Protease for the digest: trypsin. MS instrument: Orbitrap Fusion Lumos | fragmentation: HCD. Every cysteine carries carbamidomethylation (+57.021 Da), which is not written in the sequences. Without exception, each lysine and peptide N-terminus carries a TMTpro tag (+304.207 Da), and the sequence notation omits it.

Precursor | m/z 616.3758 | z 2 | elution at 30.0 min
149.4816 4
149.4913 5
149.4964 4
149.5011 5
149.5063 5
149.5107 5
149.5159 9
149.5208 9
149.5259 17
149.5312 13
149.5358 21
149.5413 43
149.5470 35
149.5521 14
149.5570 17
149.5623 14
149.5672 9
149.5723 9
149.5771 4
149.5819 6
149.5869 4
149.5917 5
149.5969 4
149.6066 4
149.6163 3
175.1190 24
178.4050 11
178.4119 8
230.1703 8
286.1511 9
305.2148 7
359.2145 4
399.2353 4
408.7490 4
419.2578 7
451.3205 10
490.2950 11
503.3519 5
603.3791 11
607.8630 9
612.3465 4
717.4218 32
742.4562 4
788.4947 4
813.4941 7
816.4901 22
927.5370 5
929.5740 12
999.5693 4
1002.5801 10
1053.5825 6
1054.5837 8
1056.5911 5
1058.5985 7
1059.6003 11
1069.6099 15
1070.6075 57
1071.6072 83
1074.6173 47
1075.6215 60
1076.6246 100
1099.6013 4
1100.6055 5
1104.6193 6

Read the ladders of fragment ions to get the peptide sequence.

For precursor m/z 616.3758 and charge 2+: neutral mass 1230.737 Da.

y ions in order from the C-terminus, measured from water plus a proton (19.018):
y1 175.1190: +156.1012 = R
y(n) 742.4562: +567.3372 = a gap that this step does not resolve
y(n) 813.4941: +71.0379 = A
Taking the last y ion from MH+ leaves 418.25 = N with the terminal +304.21

b series, N-terminal end first, starting from the mass of a proton (1.007):
b1 419.2578: +418.2505 = N with the terminal +304.21
b2 490.2950: +71.0372 = A
b3 603.3791: +113.0841 = L/I
b4 717.4218: +114.0427 = N
b5 816.4901: +99.0683 = V
b6 929.5740: +113.0839 = L/I
From the end of the b ladder to the whole peptide (MH+, less water): 284.16 = a gap that could be Q + R

Between the cleavages of b 929.5740 and y 175.1190, by the precursor mass: 128.06 = Q

Matched peptide: NALNVLQR. Calculated mass: 1230.737 Da. The steps do not tell L from I, so the letters chosen there are not shown by the ladders.

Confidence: confident
Peak labels: y1 = 175.1190; y2-17 = 286.1511; intact tag = 305.2148; y3-17 = 399.2353; b1 = 419.2578; b2 = 490.2950; b3 = 603.3791; precursor-17^2+ = 607.8630; y5-17 = 612.3465; b4 = 717.4218; y6 = 742.4562; a5 = 788.4947; y7 = 813.4941; b5 = 816.4901; b6 = 929.5740